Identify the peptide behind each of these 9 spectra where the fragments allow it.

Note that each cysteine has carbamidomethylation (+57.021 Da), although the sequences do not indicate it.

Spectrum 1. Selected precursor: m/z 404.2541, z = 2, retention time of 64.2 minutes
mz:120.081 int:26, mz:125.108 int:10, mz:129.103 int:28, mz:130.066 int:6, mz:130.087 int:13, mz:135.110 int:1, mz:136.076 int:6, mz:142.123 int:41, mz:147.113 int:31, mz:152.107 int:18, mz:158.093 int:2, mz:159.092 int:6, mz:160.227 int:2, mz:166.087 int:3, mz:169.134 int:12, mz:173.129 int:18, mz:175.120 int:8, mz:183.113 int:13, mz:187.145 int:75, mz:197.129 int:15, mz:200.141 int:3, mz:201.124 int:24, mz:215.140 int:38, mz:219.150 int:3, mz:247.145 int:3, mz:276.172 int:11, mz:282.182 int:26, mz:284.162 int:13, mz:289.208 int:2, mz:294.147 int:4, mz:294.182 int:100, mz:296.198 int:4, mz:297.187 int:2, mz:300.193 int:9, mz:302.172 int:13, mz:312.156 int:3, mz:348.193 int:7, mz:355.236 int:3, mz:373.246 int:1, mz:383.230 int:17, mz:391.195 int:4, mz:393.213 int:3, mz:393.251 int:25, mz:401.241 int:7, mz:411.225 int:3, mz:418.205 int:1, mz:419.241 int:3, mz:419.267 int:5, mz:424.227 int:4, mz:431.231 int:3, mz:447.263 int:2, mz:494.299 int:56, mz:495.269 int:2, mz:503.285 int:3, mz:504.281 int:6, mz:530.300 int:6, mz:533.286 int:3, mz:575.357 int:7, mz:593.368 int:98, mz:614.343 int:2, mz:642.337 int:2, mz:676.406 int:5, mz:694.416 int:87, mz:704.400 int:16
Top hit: LTSIFVK
Estimated confidence: tentative
Other possibilities: ITSLFVK (doubtful)
Annotated peaks (first sequence):
mz:120.081 int:26 immonium F, mz:125.108 int:10 none, mz:129.103 int:28 y1-H2O, mz:130.066 int:6 none, mz:130.087 int:13 y1-NH3, mz:135.110 int:1 none, mz:136.076 int:6 none, mz:142.123 int:41 none, mz:147.113 int:31 y1, mz:152.107 int:18 none, mz:158.093 int:2 none, mz:159.092 int:6 none, mz:160.227 int:2 none, mz:166.087 int:3 none, mz:169.134 int:12 none, mz:173.129 int:18 internal SI-CO, mz:175.120 int:8 none, mz:183.113 int:13 internal SI-H2O, mz:187.145 int:75 a2, mz:197.129 int:15 b2-H2O, mz:200.141 int:3 none, mz:201.124 int:24 internal SI, mz:215.140 int:38 b2, mz:219.150 int:3 internal FV-CO, mz:247.145 int:3 internal FV, mz:276.172 int:11 none, mz:282.182 int:26 none, mz:284.162 int:13 b3-H2O, mz:289.208 int:2 none, mz:294.147 int:4 none, mz:294.182 int:100 none, mz:296.198 int:4 none, mz:297.187 int:2 y5++, mz:300.193 int:9 none, mz:302.172 int:13 b3, mz:312.156 int:3 none, mz:348.193 int:7 internal SIF, mz:355.236 int:3 none, mz:373.246 int:1 none, mz:383.230 int:17 none, mz:391.195 int:4 none, mz:393.213 int:3 none, mz:393.251 int:25 y3, mz:401.241 int:7 none, mz:411.225 int:3 none, mz:418.205 int:1 none, mz:419.241 int:3 none, mz:419.267 int:5 none, mz:424.227 int:4 none, mz:431.231 int:3 none, mz:447.263 int:2 internal SIFV, mz:494.299 int:56 none, mz:495.269 int:2 none, mz:503.285 int:3 none, mz:504.281 int:6 none, mz:530.300 int:6 none, mz:533.286 int:3 none, mz:575.357 int:7 y5-H2O, mz:593.368 int:98 y5, mz:614.343 int:2 none, mz:642.337 int:2 none, mz:676.406 int:5 y6-H2O, mz:694.416 int:87 y6, mz:704.400 int:16 none

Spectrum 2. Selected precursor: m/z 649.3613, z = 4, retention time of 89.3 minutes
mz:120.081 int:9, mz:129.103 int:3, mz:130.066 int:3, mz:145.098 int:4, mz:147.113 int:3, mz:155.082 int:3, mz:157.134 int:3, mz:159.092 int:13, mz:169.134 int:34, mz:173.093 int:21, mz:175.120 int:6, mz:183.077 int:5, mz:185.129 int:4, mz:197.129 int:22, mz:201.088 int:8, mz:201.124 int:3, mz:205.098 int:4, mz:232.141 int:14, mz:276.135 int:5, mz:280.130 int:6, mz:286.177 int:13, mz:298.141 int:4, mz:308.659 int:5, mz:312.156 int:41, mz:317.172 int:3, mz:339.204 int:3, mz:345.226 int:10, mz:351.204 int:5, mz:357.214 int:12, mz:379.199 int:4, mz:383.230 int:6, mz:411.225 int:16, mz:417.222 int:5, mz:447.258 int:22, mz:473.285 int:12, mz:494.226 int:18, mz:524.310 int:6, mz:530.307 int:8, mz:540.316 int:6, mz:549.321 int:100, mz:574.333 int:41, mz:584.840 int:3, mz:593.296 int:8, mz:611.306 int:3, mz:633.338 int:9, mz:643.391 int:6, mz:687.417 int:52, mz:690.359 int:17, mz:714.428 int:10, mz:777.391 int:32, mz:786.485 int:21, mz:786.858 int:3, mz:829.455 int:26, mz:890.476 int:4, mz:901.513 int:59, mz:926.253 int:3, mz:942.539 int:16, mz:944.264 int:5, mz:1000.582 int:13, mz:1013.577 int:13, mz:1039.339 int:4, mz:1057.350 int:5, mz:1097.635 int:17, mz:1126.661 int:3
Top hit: not identified

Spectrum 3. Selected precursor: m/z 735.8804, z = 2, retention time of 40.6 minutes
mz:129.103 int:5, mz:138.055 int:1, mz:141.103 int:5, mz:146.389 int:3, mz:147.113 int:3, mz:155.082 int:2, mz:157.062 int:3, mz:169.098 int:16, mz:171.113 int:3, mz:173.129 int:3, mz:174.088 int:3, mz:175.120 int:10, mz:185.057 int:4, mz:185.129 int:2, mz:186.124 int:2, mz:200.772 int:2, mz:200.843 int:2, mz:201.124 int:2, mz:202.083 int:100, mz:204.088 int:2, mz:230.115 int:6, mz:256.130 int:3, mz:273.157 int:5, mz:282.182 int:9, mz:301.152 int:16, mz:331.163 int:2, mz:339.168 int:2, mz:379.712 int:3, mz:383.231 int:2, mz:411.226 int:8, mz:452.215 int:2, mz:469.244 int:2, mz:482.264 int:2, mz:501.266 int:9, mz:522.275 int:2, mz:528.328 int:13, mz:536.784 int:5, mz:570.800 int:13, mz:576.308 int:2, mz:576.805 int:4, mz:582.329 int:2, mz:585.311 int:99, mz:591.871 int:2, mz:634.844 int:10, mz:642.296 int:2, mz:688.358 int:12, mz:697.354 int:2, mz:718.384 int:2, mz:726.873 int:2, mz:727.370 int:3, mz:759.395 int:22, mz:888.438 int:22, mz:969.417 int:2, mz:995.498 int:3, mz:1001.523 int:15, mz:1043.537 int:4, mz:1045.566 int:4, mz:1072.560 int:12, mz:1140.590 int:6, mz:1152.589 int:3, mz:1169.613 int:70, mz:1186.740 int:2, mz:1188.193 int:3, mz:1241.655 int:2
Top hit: TQTPPVEENVTQK
Estimated confidence: tentative
Annotated peaks:
mz:129.103 int:5 y1-H2O, mz:138.055 int:1 none, mz:141.103 int:5 none, mz:146.389 int:3 none, mz:147.113 int:3 y1, mz:155.082 int:2 none, mz:157.062 int:3 none, mz:169.098 int:16 none, mz:171.113 int:3 none, mz:173.129 int:3 none, mz:174.088 int:3 none, mz:175.120 int:10 none, mz:185.057 int:4 none, mz:185.129 int:2 none, mz:186.124 int:2 none, mz:200.772 int:2 none, mz:200.843 int:2 none, mz:201.124 int:2 none, mz:202.083 int:100 none, mz:204.088 int:2 none, mz:230.115 int:6 b2, mz:256.130 int:3 none, mz:273.157 int:5 none, mz:282.182 int:9 none, mz:301.152 int:16 none, mz:331.163 int:2 b3, mz:339.168 int:2 none, mz:379.712 int:3 none, mz:383.231 int:2 none, mz:411.226 int:8 none, mz:452.215 int:2 none, mz:469.244 int:2 none, mz:482.264 int:2 none, mz:501.266 int:9 none, mz:522.275 int:2 y9++, mz:528.328 int:13 none, mz:536.784 int:5 none, mz:570.800 int:13 y10++, mz:576.308 int:2 none, mz:576.805 int:4 none, mz:582.329 int:2 none, mz:585.311 int:99 none, mz:591.871 int:2 none, mz:634.844 int:10 none, mz:642.296 int:2 none, mz:688.358 int:12 none, mz:697.354 int:2 none, mz:718.384 int:2 none, mz:726.873 int:2 parent-H2O++, mz:727.370 int:3 parent-NH3++, mz:759.395 int:22 none, mz:888.438 int:22 none, mz:969.417 int:2 none, mz:995.498 int:3 none, mz:1001.523 int:15 none, mz:1043.537 int:4 y9, mz:1045.566 int:4 none, mz:1072.560 int:12 none, mz:1140.590 int:6 y10, mz:1152.589 int:3 none, mz:1169.613 int:70 none, mz:1186.740 int:2 none, mz:1188.193 int:3 none, mz:1241.655 int:2 none

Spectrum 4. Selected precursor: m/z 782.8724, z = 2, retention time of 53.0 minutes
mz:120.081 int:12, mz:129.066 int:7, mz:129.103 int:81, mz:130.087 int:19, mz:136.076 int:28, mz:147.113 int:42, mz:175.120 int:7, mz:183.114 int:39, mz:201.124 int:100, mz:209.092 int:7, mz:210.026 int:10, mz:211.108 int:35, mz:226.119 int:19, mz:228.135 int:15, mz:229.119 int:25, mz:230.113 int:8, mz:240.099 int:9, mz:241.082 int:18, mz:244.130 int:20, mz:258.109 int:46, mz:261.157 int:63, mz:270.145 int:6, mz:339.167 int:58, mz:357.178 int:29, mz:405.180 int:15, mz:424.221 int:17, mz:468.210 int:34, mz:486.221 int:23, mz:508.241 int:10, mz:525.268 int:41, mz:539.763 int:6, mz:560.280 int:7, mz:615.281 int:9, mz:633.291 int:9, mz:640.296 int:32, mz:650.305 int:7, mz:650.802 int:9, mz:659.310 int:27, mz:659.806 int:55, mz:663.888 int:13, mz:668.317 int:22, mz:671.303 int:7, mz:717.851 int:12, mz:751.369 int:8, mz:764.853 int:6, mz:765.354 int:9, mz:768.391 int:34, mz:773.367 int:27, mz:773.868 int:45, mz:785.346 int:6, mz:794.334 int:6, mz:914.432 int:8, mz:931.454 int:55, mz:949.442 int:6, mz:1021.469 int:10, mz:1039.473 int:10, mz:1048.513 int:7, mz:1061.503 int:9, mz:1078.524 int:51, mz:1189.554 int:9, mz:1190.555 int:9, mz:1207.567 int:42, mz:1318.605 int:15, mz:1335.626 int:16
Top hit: no confident match

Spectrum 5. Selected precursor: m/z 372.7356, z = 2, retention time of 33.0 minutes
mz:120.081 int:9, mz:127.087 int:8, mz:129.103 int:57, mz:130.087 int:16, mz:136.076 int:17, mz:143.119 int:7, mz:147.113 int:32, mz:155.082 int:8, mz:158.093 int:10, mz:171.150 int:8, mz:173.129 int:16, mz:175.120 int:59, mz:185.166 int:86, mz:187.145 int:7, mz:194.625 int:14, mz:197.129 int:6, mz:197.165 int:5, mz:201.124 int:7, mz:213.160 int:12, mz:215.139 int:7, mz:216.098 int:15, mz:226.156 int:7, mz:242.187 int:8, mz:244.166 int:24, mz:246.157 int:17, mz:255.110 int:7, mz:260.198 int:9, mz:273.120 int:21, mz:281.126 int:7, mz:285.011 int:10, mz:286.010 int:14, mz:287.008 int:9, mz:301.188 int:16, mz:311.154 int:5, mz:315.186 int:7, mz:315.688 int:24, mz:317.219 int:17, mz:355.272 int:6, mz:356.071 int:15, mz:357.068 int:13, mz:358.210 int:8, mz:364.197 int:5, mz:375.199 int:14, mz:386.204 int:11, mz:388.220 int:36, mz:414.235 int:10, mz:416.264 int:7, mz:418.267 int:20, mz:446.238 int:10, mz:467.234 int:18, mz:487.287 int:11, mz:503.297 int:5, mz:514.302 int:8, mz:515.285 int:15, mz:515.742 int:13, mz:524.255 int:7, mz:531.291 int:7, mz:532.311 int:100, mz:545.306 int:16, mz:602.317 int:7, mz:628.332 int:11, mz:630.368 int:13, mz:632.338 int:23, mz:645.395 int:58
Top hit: VINTGIK
Estimated confidence: fairly confident
PTMs: none
Mass error: +3.4 ppm
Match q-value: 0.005
Residues whose order the peaks leave open: none
Annotated peaks:
mz:120.081 int:9 none, mz:127.087 int:8 none, mz:129.103 int:57 y1-H2O, mz:130.087 int:16 y1-NH3, mz:136.076 int:17 none, mz:143.119 int:7 none, mz:147.113 int:32 y1, mz:155.082 int:8 none, mz:158.093 int:10 none, mz:171.150 int:8 none, mz:173.129 int:16 none, mz:175.120 int:59 none, mz:185.166 int:86 a2, mz:187.145 int:7 none, mz:194.625 int:14 none, mz:197.129 int:6 none, mz:197.165 int:5 none, mz:201.124 int:7 y4-NH3++, mz:213.160 int:12 b2, mz:215.139 int:7 none, mz:216.098 int:15 none, mz:226.156 int:7 none, mz:242.187 int:8 y2-H2O, mz:244.166 int:24 none, mz:246.157 int:17 none, mz:255.110 int:7 internal NTG-H2O, mz:260.198 int:9 y2, mz:273.120 int:21 internal NTG, mz:281.126 int:7 none, mz:285.011 int:10 none, mz:286.010 int:14 none, mz:287.008 int:9 none, mz:301.188 int:16 none, mz:311.154 int:5 none, mz:315.186 int:7 none, mz:315.688 int:24 none, mz:317.219 int:17 y3, mz:355.272 int:6 none, mz:356.071 int:15 none, mz:357.068 int:13 none, mz:358.210 int:8 none, mz:364.197 int:5 none, mz:375.199 int:14 none, mz:386.204 int:11 internal INTG, mz:388.220 int:36 none, mz:414.235 int:10 none, mz:416.264 int:7 none, mz:418.267 int:20 y4, mz:446.238 int:10 none, mz:467.234 int:18 none, mz:487.287 int:11 none, mz:503.297 int:5 none, mz:514.302 int:8 y5-H2O, mz:515.285 int:15 y5-NH3, mz:515.742 int:13 none, mz:524.255 int:7 none, mz:531.291 int:7 none, mz:532.311 int:100 y5, mz:545.306 int:16 none, mz:602.317 int:7 none, mz:628.332 int:11 none, mz:630.368 int:13 none, mz:632.338 int:23 none, mz:645.395 int:58 y6

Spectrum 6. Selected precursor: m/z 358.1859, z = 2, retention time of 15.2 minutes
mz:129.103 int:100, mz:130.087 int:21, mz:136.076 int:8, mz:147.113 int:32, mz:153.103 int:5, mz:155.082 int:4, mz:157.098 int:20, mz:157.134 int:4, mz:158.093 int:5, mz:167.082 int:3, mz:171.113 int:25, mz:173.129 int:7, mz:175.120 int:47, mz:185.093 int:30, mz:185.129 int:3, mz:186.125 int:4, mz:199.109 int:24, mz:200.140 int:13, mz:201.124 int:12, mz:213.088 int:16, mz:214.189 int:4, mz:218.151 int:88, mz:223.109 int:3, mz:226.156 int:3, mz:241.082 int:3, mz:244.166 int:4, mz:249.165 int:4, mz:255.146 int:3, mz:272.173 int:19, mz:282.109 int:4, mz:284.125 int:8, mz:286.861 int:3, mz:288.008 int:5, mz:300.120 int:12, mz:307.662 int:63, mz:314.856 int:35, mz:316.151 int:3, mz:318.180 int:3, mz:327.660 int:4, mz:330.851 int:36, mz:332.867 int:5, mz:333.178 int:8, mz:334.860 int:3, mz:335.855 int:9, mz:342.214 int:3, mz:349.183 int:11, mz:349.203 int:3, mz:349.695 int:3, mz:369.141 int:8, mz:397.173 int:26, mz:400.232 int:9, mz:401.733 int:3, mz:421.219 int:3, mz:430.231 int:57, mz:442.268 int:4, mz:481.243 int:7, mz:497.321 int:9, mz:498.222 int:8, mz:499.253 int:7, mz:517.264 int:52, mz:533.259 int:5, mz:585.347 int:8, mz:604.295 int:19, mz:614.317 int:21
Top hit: GLDPDAK
Estimated confidence: leaning
Annotated peaks:
mz:129.103 int:100 y1-H2O, mz:130.087 int:21 y1-NH3, mz:136.076 int:8 none, mz:147.113 int:32 y1, mz:153.103 int:5 b2-H2O, mz:155.082 int:4 none, mz:157.098 int:20 none, mz:157.134 int:4 none, mz:158.093 int:5 none, mz:167.082 int:3 none, mz:171.113 int:25 b2, mz:173.129 int:7 none, mz:175.120 int:47 none, mz:185.093 int:30 none, mz:185.129 int:3 none, mz:186.125 int:4 none, mz:199.109 int:24 none, mz:200.140 int:13 y2-H2O, mz:201.124 int:12 y2-NH3, mz:213.088 int:16 none, mz:214.189 int:4 none, mz:218.151 int:88 y2, mz:223.109 int:3 none, mz:226.156 int:3 none, mz:241.082 int:3 none, mz:244.166 int:4 none, mz:249.165 int:4 none, mz:255.146 int:3 none, mz:272.173 int:19 none, mz:282.109 int:4 none, mz:284.125 int:8 internal PDA, mz:286.861 int:3 none, mz:288.008 int:5 none, mz:300.120 int:12 none, mz:307.662 int:63 none, mz:314.856 int:35 none, mz:316.151 int:3 y3-NH3, mz:318.180 int:3 none, mz:327.660 int:4 none, mz:330.851 int:36 none, mz:332.867 int:5 none, mz:333.178 int:8 y3, mz:334.860 int:3 none, mz:335.855 int:9 none, mz:342.214 int:3 none, mz:349.183 int:11 parent-H2O++, mz:349.203 int:3 none, mz:349.695 int:3 none, mz:369.141 int:8 none, mz:397.173 int:26 none, mz:400.232 int:9 none, mz:401.733 int:3 none, mz:421.219 int:3 none, mz:430.231 int:57 y4, mz:442.268 int:4 none, mz:481.243 int:7 none, mz:497.321 int:9 none, mz:498.222 int:8 b5, mz:499.253 int:7 none, mz:517.264 int:52 none, mz:533.259 int:5 none, mz:585.347 int:8 none, mz:604.295 int:19 none, mz:614.317 int:21 none

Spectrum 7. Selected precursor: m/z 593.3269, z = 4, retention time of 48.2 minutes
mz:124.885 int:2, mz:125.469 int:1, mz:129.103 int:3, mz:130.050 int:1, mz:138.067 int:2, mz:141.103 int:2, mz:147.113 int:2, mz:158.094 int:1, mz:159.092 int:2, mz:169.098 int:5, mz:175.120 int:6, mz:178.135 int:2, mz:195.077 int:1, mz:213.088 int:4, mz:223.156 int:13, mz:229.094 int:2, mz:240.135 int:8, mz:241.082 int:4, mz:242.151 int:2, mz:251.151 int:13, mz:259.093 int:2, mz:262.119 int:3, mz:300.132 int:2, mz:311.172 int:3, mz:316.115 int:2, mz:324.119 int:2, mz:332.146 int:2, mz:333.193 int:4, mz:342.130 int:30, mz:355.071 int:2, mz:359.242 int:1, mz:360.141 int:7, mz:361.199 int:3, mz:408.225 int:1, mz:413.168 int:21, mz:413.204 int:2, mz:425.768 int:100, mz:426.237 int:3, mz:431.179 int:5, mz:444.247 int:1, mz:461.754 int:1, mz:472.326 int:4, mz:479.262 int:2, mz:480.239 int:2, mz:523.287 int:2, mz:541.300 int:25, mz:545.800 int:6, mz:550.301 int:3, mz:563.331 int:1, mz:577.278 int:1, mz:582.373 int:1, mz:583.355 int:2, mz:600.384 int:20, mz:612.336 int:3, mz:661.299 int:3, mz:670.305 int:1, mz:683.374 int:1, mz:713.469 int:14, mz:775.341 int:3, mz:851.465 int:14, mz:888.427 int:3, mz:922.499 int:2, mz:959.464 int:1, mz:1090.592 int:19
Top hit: unidentified

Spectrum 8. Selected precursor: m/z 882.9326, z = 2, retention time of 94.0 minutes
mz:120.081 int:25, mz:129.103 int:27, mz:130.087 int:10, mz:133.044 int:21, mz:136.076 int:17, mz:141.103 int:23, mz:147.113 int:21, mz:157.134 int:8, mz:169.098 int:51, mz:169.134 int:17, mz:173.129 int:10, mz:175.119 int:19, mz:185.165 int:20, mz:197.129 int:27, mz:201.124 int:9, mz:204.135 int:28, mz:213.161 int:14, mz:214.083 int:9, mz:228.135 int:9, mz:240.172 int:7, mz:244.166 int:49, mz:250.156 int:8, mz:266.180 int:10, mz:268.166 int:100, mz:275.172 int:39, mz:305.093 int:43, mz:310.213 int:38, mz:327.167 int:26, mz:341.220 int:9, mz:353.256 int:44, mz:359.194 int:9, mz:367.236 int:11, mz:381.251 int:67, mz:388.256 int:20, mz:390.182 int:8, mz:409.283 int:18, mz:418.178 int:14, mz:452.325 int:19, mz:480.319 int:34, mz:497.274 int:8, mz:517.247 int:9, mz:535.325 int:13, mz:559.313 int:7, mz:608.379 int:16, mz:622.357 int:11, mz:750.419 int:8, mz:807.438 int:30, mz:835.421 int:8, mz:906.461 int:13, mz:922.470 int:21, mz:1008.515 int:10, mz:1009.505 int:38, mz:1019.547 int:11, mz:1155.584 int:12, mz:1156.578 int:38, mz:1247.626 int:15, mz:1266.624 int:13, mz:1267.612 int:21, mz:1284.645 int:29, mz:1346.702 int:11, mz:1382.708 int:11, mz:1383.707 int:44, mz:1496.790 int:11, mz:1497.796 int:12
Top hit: not identified

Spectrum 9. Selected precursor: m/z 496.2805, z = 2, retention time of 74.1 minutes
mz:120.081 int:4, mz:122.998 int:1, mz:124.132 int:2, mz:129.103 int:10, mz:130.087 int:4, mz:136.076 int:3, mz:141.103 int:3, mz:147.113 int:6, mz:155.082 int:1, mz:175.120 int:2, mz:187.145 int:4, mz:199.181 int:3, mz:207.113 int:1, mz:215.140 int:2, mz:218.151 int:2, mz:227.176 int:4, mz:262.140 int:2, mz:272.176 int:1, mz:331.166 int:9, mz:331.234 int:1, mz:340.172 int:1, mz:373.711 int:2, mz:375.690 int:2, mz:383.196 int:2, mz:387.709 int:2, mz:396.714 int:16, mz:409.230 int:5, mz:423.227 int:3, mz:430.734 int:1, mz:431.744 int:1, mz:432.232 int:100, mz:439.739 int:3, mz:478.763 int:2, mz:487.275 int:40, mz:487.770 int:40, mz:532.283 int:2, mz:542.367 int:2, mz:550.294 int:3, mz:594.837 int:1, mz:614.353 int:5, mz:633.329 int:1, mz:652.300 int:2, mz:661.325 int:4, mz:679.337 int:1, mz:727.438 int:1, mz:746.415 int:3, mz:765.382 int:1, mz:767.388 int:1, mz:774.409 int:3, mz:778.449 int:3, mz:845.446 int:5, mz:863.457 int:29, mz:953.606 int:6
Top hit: unidentified

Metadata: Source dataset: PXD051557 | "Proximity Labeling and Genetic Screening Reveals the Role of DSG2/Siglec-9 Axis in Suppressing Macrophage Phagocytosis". Biological source: Homo sapiens. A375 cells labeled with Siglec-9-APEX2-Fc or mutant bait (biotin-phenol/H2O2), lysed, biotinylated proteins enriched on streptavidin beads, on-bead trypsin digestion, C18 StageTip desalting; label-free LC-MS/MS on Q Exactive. Recorded for this sample: strain: A375 melanoma cell line; material: cells; extract: streptavidin enrichment of biotinylated proteins. The protease used was trypsin. Fragment spectra were generated by HCD and measured on Q Exactive.